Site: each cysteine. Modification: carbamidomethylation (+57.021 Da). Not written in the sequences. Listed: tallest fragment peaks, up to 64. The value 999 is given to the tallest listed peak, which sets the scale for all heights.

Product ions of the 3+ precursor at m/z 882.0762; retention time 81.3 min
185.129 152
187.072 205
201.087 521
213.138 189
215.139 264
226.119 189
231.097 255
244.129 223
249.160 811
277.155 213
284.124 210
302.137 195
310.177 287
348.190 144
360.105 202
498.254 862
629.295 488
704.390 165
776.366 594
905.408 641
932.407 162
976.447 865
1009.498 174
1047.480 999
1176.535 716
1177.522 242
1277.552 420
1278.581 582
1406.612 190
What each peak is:
185.13,internal LA
201.09,internal AE
231.10,internal ET
244.13,internal DK
249.16,a2+
277.16,b2+
284.12,internal TAE-H2O
302.14,internal TAE
310.18,y2+
498.25,y4+
629.30,y5+
704.39,b6+
776.37,y6+
905.41,y7+
976.45,y8+
1009.50,b9+
1047.48,y9+
1176.54,y10+
1277.55,y11+
1406.61,y12+
Possible sequences: {"LYDKLAGM(+15.99)TGTAETEAAEFMSTYK": "55%", "LYDKLSGMTGTAETEAAEFMSTYK": "40%"}
The evidence is split between these peptides.
Observed mass: 2643.207 Da

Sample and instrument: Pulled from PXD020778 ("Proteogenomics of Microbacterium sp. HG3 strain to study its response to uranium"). The material is from Microbacterium sp. Experimental condition: strain: HG3. The proteins had been digested by trypsin. Acquisition was done on Q Exactive HF.